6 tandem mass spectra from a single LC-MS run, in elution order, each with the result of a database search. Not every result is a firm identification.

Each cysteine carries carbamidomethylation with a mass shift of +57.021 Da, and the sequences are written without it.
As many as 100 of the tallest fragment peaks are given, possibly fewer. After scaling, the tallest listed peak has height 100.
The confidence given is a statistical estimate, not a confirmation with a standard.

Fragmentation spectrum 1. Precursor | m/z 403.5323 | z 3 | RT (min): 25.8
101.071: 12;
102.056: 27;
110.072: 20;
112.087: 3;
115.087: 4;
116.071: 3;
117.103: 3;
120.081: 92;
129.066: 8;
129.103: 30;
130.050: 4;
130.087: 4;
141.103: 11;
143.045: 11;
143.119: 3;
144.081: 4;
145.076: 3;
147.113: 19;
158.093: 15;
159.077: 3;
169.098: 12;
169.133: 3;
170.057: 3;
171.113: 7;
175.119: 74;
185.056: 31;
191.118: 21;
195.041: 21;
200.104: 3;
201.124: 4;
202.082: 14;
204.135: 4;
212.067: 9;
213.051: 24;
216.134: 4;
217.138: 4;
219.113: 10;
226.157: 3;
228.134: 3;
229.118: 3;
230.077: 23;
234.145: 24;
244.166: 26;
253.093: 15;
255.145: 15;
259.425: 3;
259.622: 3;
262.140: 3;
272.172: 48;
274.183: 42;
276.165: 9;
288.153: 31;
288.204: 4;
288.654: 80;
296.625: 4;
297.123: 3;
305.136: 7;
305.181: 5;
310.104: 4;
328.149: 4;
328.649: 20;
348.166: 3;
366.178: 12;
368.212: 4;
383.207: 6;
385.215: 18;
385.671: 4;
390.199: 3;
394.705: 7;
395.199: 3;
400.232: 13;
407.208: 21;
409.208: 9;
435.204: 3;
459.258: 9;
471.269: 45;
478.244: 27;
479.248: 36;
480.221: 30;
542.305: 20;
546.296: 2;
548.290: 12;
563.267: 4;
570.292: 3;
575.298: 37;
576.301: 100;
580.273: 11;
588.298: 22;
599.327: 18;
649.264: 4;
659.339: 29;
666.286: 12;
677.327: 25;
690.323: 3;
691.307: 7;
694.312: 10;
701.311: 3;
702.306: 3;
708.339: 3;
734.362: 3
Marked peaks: 175.119 -> y1 +R | 272.172 -> y2 +P | 400.232 -> y3 +Q | 471.269 -> y4 +A | 542.305 -> y5 +A | 599.327 -> y6 +G | 253.093 -> b2 +HD | 366.178 -> b3 +I | 480.221 -> b4 +N | 305.136 -> b5^2 +E | 666.286 -> b6 +G | 158.093 -> y1-NH3 | 255.145 -> y2-NH3 | 383.207 -> y3-NH3 | 348.166 -> b3-H2O | 296.625 -> b5-NH3^2 | 649.264 -> b6-NH3 | 200.104 -> int(GAA) | 101.071 -> imm. Q | 102.056 -> imm. E | 110.072 -> imm. H | 112.087 -> imm. R-NH3
Best match: HDINEGAAQPR at M+1
Match confidence: 0.99
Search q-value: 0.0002 | Observed mass: 1207.575 Da (M+1 peak)

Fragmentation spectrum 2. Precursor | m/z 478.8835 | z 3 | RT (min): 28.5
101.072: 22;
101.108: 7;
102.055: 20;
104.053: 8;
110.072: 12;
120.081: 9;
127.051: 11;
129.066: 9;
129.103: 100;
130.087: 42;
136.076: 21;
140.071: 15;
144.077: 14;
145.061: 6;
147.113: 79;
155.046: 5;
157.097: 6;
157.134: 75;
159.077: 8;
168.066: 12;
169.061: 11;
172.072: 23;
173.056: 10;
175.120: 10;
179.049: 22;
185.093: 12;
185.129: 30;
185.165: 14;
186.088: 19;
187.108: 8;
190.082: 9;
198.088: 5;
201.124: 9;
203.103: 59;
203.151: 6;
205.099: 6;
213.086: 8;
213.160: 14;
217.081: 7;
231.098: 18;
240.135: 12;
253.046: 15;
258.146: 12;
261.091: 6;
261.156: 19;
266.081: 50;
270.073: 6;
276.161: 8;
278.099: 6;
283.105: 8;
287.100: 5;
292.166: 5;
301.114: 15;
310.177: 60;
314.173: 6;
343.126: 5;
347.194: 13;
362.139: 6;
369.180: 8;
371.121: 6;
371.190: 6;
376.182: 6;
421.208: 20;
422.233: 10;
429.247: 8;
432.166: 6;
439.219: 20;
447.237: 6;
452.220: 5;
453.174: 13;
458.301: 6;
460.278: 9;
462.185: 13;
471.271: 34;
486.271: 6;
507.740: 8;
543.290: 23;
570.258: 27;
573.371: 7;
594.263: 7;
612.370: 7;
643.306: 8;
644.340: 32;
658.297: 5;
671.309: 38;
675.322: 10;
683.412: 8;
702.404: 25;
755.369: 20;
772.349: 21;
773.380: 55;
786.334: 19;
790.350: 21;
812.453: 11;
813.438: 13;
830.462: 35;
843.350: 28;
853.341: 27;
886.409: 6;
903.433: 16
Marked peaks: 147.113 -> y1 +K | 310.177 -> y2 +Y | 447.237 -> y3 +H | 675.322 -> y5 +NN | 790.350 -> y6 +D | 903.433 -> y7 +L | 452.220 -> y7^2 | 231.098 -> b2 +TE | 129.103 -> y1-H2O | 130.087 -> y1-NH3 | 292.166 -> y2-H2O | 658.297 -> y5-NH3 | 886.409 -> y7-NH3 | 507.740 -> y8-NH3^2 | 213.086 -> b2-H2O | 203.103 -> a2 | 301.114 -> int(DGQ) | 101.072 -> imm. Q | 101.108 -> imm. K | 102.055 -> imm. E | 110.072 -> imm. H | 136.076 -> imm. Y
Best match: TEDGQLDNNHYK at M+1
Match confidence: 0.99
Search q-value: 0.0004 | Observed mass: 1433.629 Da (M+1 peak)

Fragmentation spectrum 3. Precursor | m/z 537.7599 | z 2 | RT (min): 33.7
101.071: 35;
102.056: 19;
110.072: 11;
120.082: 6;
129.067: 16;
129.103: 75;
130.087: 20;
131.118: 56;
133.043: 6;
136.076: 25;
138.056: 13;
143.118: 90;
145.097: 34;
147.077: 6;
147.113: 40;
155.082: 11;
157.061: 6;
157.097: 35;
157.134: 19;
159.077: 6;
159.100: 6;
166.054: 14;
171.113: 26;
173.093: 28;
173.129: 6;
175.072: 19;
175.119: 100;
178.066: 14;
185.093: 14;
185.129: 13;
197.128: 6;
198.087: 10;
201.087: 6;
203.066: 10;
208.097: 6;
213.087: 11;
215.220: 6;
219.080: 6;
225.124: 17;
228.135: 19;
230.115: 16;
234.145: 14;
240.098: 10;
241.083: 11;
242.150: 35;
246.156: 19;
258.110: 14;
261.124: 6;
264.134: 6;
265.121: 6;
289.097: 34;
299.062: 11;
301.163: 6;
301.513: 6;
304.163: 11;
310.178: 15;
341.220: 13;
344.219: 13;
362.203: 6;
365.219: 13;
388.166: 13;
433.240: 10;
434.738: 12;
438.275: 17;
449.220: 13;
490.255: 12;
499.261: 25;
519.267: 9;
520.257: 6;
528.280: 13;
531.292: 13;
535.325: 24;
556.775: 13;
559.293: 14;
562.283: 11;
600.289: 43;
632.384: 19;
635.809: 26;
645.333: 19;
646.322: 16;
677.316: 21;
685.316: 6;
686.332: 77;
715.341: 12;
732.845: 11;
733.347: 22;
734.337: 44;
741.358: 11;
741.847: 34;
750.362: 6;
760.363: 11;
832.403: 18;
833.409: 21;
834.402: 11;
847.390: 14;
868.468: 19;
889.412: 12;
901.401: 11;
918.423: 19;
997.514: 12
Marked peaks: 175.119 -> y1 +R | 246.156 -> y2 +A | 531.292 -> y5 +AVD | 646.322 -> y6 +D | 733.347 -> y7 +S | 847.390 -> y8 +N | 918.423 -> y9 +A | 157.097 -> b2 +GV | 228.135 -> b3 +A | 715.341 -> y7-H2O | 901.401 -> y9-NH3 | 129.103 -> a2
Best match: GVANSDAVDAR
Match confidence: 0.99
Precursor error: -4.6 ppm | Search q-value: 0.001 | Observed mass: 1073.505 Da

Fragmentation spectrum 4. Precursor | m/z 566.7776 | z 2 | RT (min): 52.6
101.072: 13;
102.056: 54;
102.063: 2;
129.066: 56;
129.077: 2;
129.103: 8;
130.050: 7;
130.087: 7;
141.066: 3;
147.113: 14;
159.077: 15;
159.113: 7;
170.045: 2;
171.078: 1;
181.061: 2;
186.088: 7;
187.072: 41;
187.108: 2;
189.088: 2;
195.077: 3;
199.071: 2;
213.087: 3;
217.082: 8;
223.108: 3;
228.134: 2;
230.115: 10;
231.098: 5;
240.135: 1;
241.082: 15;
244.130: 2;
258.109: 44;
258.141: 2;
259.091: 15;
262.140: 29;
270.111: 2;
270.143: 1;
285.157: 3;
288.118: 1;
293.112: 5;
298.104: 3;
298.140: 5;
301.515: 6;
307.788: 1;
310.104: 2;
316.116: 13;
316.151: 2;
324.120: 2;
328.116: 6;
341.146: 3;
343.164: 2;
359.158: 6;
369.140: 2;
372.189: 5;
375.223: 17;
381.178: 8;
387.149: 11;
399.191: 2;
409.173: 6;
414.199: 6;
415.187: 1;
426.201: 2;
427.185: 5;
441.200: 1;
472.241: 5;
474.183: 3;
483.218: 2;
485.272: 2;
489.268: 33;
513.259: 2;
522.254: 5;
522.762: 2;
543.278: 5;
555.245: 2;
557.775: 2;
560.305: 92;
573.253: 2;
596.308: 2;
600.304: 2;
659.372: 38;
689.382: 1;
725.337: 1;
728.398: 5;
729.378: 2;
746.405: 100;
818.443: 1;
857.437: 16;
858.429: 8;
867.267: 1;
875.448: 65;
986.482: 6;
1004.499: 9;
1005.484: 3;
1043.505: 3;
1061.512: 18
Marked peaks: 147.113 -> y1 +K | 262.140 -> y2 +D | 375.223 -> y3 +L | 489.268 -> y4 +N | 560.305 -> y5 +A | 659.372 -> y6 +V | 746.405 -> y7 +S | 875.448 -> y8 +E | 1004.499 -> y9 +E | 1061.512 -> y10 +G | 129.066 -> b2 +AG | 258.109 -> b3 +E | 387.149 -> b4 +E | 474.183 -> b5 +S | 573.253 -> b6 +V | 129.103 -> y1-H2O | 130.087 -> y1-NH3 | 244.130 -> y2-H2O | 472.241 -> y4-NH3 | 543.278 -> y5-NH3 | 728.398 -> y7-H2O | 729.378 -> y7-NH3 | 857.437 -> y8-H2O | 858.429 -> y8-NH3 | 986.482 -> y9-H2O | 1043.505 -> y10-H2O | 522.254 -> y10-H2O^2 | 369.140 -> b4-H2O | 555.245 -> b6-H2O | 101.072 -> a2 | 230.115 -> a3 | 359.158 -> a4 | 557.775 -> precursor-H2O^2 | 159.077 -> int(GE-CO) | 159.113 -> int(SV-CO) | 186.088 -> int(AN) | 187.072 -> int(GE) | 187.108 -> int(SV) | 189.088 -> int(ES-CO) | 199.071 -> int(ES-H2O) | 217.082 -> int(ES) | 228.134 -> int(NL) | 231.098 -> int(EE-CO) | 241.082 -> int(EE-H2O) | 259.091 -> int(EE) | 285.157 -> int(VAN) | 298.104 -> int(GEE-H2O) | 298.140 -> int(ESV-H2O) | 316.116 -> int(GEE) | 316.151 -> int(ESV) | 343.164 -> int(NLD) | 372.189 -> int(SVAN) | 414.199 -> int(ANLD) | 102.056 -> imm. E
Best match: AGEESVANLDK
Match confidence: 0.99
Precursor error: -0.1 ppm | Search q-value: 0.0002 | Observed mass: 1131.541 Da

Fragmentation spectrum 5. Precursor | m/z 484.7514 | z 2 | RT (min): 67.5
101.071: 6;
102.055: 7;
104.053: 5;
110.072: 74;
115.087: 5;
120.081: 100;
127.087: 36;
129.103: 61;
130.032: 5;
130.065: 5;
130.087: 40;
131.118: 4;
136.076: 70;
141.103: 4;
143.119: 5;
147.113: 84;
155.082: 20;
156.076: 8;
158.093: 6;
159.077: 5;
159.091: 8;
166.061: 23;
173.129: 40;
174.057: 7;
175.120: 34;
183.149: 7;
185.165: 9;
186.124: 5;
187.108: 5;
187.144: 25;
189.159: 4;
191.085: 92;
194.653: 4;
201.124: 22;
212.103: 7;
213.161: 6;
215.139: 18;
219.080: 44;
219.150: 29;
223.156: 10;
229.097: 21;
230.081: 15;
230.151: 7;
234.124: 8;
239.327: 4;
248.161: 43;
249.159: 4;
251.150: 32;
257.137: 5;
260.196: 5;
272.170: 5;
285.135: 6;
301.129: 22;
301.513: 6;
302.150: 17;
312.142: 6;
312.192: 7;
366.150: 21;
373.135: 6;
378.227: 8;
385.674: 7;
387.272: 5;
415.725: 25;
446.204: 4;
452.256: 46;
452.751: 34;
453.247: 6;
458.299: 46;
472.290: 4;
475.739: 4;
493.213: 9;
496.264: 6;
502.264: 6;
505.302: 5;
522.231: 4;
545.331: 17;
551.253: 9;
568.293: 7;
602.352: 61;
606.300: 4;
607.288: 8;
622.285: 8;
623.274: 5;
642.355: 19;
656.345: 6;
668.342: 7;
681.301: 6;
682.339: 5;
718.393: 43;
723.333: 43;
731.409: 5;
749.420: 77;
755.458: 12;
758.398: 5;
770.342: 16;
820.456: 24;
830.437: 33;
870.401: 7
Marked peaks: 147.113 -> y1 +K | 248.161 -> y2 +T | 458.299 -> y4 +PI | 545.331 -> y5 +S | 602.352 -> y6 +G | 749.420 -> y7 +F | 820.456 -> y8 +A | 219.080 -> b2 +M(ox)A | 366.150 -> b3 +F | 129.103 -> y1-H2O | 130.087 -> y1-NH3 | 230.151 -> y2-H2O | 731.409 -> y7-H2O | 155.082 -> b2-CH4SO | 302.150 -> b3-CH4SO | 446.204 -> b5-CH4SO | 656.345 -> b7-CH4SO | 191.085 -> a2 | 475.739 -> precursor-NH3^2 | 312.192 -> int(PIT) | 104.053 -> imm. M | 120.081 -> imm. F
Best match: M(ox)AFGSPITK at M+1
Match confidence: 0.99
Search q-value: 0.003 | Observed mass: 967.488 Da (M+1 peak)

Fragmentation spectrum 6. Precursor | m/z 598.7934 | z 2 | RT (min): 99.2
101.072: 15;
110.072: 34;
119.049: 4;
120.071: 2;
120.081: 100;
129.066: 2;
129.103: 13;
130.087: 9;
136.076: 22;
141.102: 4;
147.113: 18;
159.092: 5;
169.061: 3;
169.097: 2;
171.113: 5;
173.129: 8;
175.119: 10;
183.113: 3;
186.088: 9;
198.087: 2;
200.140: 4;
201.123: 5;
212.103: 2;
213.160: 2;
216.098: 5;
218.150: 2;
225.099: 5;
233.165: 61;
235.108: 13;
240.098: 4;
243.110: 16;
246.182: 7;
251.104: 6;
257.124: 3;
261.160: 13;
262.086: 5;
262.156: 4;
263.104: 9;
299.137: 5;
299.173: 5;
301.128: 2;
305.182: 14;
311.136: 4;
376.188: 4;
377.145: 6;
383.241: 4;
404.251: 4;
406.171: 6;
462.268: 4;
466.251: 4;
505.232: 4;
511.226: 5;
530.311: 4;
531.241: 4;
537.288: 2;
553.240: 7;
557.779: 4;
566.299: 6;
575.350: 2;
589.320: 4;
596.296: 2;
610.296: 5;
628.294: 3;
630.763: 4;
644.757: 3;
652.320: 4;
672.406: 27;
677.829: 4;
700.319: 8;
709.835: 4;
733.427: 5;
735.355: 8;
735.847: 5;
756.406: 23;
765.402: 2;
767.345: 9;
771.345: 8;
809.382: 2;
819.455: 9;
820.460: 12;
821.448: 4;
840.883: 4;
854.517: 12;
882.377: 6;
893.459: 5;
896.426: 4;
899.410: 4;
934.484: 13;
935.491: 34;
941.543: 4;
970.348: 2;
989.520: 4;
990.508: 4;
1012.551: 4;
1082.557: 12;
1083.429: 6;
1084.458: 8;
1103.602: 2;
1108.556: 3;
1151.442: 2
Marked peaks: 175.119 -> y1 +R | 262.156 -> y2 +S | 462.268 -> y4 +SI | 575.350 -> y5 +L | 672.406 -> y6 +P | 819.455 -> y7 +M(ox) | 263.104 -> b2 +DF | 377.145 -> b3 +N | 235.108 -> a2 | 566.299 -> precursor-CH4SO^2 | 120.081 -> imm. F | 820.460 -> y7 13C
Best match: DFNM(ox)PLSISR at M+1
Match confidence: 0.80
Observed mass: 1195.572 Da (M+1 peak)

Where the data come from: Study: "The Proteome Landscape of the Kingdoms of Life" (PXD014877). Experimental condition: organism: Gallus gallus; fraction: high-pH fraction 7. The proteins underwent trypsin digestion. The spectra come from Q Exactive, and fragmentation was by HCD.